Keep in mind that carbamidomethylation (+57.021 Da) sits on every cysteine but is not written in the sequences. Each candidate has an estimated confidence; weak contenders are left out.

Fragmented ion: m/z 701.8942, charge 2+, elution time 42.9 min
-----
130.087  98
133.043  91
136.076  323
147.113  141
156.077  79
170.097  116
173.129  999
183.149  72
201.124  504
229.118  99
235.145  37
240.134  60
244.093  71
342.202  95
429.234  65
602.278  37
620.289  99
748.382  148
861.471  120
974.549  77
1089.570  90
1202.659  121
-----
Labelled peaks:
y1: 147.113
y5: 620.289
y6: 748.382
y7: 861.471
y8: 974.549
y9: 1089.570
y10: 1202.659
b2: 201.124
b4: 429.234
y1-NH3: 130.087
y5-H2O: 602.278
a2: 173.129
internal-LD: 229.118
internal-LDL: 342.202
Candidate: TVLDLLKEQSEK
Confidence: very high
Modifications: none | Chemical formula: C61H107N15O22 | Monoisotopic mass: 1401.7715 Da | Error: +1.7 ppm | Share of listed intensity explained: 76% | Protein: HHIP like 2 (HHIPL2, F6TAH8)

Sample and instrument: Taxonomy: Equus caballus. Recorded for this sample: material: synovial fluid; health: healthy; collection: post mortem, abattoir; extract: ProteoMiner low-abundance protein enrichment, on-bead tryptic digest. The protease here was trypsin. The experiment used Q Exactive as its mass spectrometer.